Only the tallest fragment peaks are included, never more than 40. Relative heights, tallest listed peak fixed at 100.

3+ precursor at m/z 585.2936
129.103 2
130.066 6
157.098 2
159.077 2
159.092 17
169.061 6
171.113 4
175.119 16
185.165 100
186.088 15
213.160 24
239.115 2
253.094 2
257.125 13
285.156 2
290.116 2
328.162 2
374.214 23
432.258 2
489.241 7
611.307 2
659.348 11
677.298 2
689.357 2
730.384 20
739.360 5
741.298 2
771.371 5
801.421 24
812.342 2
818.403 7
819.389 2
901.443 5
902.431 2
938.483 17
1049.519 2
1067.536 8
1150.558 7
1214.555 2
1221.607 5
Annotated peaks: 129.10 int VG-28; 157.10 int VG; 171.11 int GL; 175.12 y(1); 185.17 a(2); 186.09 int GQ; 213.16 b(2); 257.13 int GQA; 285.16 int VGQ; 290.12 int AAM[+15.9949]; 328.16 int GQAA; 374.21 y(3); 489.24 y(4); 659.35 y(6); 730.38 y(7); 801.42 y(8); 938.48 y(9); 1049.52 y(10)-18; 1150.56 y(11)-64; 1214.56 y(11)
Peptide: IVGQAAM[+15.9949]EHAAGLDAQR
Est. probability: 0.99
Precursor mass error: +0.7 ppm | Intensity explained: 78% | Cleavages seen: 9 of 16 | Observed mass: 1752.859 Da | Residues the ladder does not order: I1-V2, G3-A6, M7-E8, G12-L13, A15-Q16

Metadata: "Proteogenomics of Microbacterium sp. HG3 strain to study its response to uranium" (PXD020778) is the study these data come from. Species sampled: Microbacterium sp. Conditions of this sample: strain: HG3. The enzyme used for digestion was trypsin. Measured on Q Exactive HF.